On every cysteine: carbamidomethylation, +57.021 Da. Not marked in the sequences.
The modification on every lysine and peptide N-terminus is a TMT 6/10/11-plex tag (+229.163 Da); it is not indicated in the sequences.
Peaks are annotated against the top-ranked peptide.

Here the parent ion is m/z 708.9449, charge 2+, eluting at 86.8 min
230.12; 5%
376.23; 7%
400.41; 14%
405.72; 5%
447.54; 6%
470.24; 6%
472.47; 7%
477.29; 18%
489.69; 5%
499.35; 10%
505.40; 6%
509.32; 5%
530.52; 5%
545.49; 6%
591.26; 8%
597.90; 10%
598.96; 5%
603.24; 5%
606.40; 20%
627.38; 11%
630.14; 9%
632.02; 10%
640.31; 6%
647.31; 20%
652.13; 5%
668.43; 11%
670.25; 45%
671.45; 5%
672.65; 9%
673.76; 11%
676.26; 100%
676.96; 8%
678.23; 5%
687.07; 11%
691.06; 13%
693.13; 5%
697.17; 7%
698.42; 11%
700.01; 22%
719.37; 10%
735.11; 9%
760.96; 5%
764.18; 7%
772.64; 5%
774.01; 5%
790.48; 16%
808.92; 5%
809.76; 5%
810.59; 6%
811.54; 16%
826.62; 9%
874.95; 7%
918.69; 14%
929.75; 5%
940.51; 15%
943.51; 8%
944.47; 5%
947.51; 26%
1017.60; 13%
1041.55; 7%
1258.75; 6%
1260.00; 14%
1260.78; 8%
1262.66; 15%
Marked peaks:
m/z 376.23: y1
m/z 477.29: y2
m/z 606.40: y3
m/z 719.37: y4
m/z 790.48: y5
m/z 918.69: y6
m/z 1017.60: y7
m/z 509.32: y7²⁺
m/z 400.41: b2
m/z 499.35: b3
m/z 627.38: b4
m/z 698.42: b5
m/z 811.54: b6
m/z 940.51: b7
m/z 1041.55: b8
m/z 700.01: precursor-H2O²⁺
Suggested sequence: GLVQALQ[Deamidated]TK - confident
Formula: C58[13C]8H115N13[15N]2O18; Calculated monoisotopic mass: 1415.8754 Da; Share of listed intensity explained: 29%; Cleavages seen: 7 of 8; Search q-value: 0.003; Source protein: Fatty acid synthase (FASN, P49327); Residues: 1143-1151; Observed mass: 1415.875 Da; Stretches of unproven order: G1-L2

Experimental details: organism=Homo sapiens. Experimental condition: fraction: 17. Enzyme: trypsin. Fragment spectra were generated by CID and measured on Orbitrap Fusion Lumos. Fragment tolerance: 0.5 m/z.